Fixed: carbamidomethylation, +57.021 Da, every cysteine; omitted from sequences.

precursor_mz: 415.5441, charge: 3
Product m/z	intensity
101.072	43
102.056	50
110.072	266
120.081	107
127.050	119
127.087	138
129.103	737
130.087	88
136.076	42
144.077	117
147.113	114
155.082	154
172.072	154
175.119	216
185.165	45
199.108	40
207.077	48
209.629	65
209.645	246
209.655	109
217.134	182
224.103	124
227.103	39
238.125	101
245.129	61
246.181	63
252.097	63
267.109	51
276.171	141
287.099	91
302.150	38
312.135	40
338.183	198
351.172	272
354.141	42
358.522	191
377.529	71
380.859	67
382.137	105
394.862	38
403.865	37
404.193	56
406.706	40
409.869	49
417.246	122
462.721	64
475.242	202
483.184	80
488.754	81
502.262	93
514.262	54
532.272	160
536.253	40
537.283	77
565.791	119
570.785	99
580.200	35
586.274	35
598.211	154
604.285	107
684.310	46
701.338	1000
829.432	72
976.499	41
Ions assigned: 175.119 y1 +R, 338.183 y2 +Y, 475.242 y3 +H, 238.125 y3++, 604.285 y4 +E, 701.338 y5 +P, 351.172 y5++, 829.432 y6 +K, 976.499 y7 +F, 488.754 y7++, 537.283 y8++ +P, 358.522 y8+++, 565.791 y9++ +G, 377.529 y9+++, 172.072 b2 +NG, 586.274 y4-H2O, 684.310 y5-NH3, 406.706 y6-NH3++, 252.097 b3-NH3, 144.077 a2, 409.869 p-NH3+++, 127.087 int(GP-CO), 155.082 int(GP), 199.108 int(PE-CO), 217.134 int(PF-CO), 227.103 int(PE), 245.129 int(PF), 267.109 int(EH), 276.171 int(FK), 302.150 int(GPF), 102.056 imm E, 110.072 imm H, 120.081 imm F, 136.076 imm Y
Match: NGPFKPEHYR
Confidence in the match: almost certain, 99%
Mods: none | Precursor error: +0.5 ppm | Residues whose order the peaks leave open: none

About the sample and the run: The sample was prepared from Macrostomum lignano. The sample: strain: DV1; material: tail tissue; extract: deglycosylated. Enzyme: trypsin. Mass spectrometer: Q Exactive. Fragmentation method: HCD.